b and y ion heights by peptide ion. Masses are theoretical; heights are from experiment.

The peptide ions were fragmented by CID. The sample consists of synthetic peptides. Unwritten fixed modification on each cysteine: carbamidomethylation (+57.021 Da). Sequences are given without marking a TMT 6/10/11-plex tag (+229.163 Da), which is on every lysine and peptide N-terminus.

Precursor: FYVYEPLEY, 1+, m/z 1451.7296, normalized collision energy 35
521.261 → 1 y4
540.302 → 15 b2
639.370 → 24 b3
802.434 → 27 b4
931.476 → 100 b5
1028.529 → 5 b6
1075.498 → 1 y8
1141.613 → 13 b7
1270.656 → 39 b8

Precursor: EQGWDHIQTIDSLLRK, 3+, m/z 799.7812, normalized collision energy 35
359.213 → 13 b1
376.276 → 35 y1
379.776 → 2 y4 2+
423.292 → 83 y5 2+
480.806 → 3 y6 2+
487.271 → 9 b2
491.733 → 21 b6 2+
532.377 → 4 y2
537.348 → 2 y7 2+
544.293 → 10 b3
548.275 → 9 b7 2+
587.871 → 5 y8 2+
612.304 → 18 b8 2+
645.461 → 6 y3
651.901 → 2 y9 2+
662.828 → 7 b9 2+
708.443 → 19 y10 2+
719.370 → 6 b10 2+
730.372 → 12 b4
758.545 → 8 y4
776.972 → 88 y11 2+
820.399 → 3 b12 2+
834.486 → 9 y12 2+
845.399 → 100 b5
876.941 → 3 b13 2+
927.525 → 8 y13 2+
933.483 → 5 b14 2+
956.036 → 19 y14 2+
960.604 → 12 y6
982.458 → 15 b6
1011.534 → 43 b15 2+
1020.065 → 5 y15 2+
1073.688 → 8 y7
1095.542 → 7 b7
1174.736 → 10 y8
1223.601 → 6 b8
1302.794 → 9 y9
1324.648 → 1 b9
1415.878 → 3 y10
1437.732 → 2 b10
1552.759 → 25 b11

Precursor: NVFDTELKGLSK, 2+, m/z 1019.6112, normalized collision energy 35
344.213 → 11 b1
376.276 → 13 y1
443.282 → 20 b2
463.308 → 16 y2
552.381 → 8 y6 2+
576.392 → 4 y3
590.350 → 11 b3
616.903 → 2 y7 2+
633.413 → 35 y4
667.426 → 68 y8 2+
703.408 → 3 b8 2+
705.377 → 100 b4
724.940 → 7 y9 2+
731.919 → 3 b9 2+
788.461 → 18 b10 2+
798.474 → 12 y10 2+
806.425 → 8 b5
831.977 → 15 b11 2+
848.008 → 12 y11 2+
935.467 → 33 b6
990.671 → 41 y5
1048.551 → 10 b7
1103.755 → 34 y6
1232.798 → 15 y7
1333.846 → 95 y8
1405.809 → 29 b8
1448.872 → 17 y9
1462.831 → 10 b9
1575.915 → 15 b10
1595.941 → 18 y10
1662.947 → 9 b11
1695.009 → 7 y11

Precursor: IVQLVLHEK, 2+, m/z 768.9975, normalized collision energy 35
343.254 → 45 b1
376.276 → 75 y1
427.768 → 2 y5 2+
442.323 → 37 b2
505.318 → 68 y2
548.340 → 5 y7 2+
570.381 → 63 b3
581.363 → 5 b8 2+
597.874 → 11 y8 2+
642.377 → 100 y3
683.465 → 86 b4
782.534 → 82 b5
854.530 → 74 y5
895.618 → 88 b6
967.614 → 37 y6
1032.677 → 29 b7
1095.672 → 28 y7
1161.719 → 42 b8
1194.741 → 60 y8